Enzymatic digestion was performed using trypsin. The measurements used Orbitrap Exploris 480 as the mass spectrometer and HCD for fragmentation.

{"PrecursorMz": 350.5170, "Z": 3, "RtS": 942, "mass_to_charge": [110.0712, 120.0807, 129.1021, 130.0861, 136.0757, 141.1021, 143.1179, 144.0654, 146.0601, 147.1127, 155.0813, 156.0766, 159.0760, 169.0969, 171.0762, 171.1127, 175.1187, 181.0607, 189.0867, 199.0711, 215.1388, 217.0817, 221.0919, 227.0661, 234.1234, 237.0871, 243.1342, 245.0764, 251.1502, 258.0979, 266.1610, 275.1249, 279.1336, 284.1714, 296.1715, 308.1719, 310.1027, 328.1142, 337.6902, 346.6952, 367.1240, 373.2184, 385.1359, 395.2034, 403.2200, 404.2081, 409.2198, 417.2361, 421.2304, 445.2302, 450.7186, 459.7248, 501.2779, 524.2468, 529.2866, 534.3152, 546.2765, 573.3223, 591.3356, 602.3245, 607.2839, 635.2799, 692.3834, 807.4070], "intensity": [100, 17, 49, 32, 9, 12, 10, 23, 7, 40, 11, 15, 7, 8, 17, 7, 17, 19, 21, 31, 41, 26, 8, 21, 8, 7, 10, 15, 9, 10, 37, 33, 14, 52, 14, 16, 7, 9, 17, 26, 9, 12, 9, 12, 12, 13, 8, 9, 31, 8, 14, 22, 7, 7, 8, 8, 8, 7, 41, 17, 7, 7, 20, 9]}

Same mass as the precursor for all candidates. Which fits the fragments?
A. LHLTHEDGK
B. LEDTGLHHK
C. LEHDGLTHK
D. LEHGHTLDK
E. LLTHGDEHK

Chosen: B (LEDTGLHHK). Counting the matched b and y ions gives 2 for A, 11 for B, 5 for C, 4 for D and 2 for E.

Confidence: 99%
Peak assignments: immonium H = 110.0712, y(2) = 284.1714, y(1)-H2O = 129.1021, y(5) = 591.3356, a(2) = 215.1388, y(1) = 147.1127, y(2)-H2O = 266.1610, internal HH = 275.1249, y(1)-NH3 = 130.0861, y(3) = 421.2304, internal DT-H2O = 199.0711, y(6)++ = 346.6952, internal DT = 217.0817, y(8)-H2O++ = 459.7248, internal DT-CO = 189.0867, internal ED-H2O = 227.0661, y(6) = 692.3834, y(6)-H2O++ = 337.6902, internal GLH = 308.1719, internal ED = 245.0764, y(5)++ = 296.1715, y(7)++ = 404.2081, y(3)-H2O = 403.2200, y(7)-H2O++ = 395.2034, internal GL-CO = 143.1179, b(2) = 243.1342, y(7) = 807.4070, internal LH = 251.1502, internal TGLH = 409.2198, internal GLHH = 445.2302, y(4) = 534.3152, internal GL = 171.1127, internal TG = 159.0760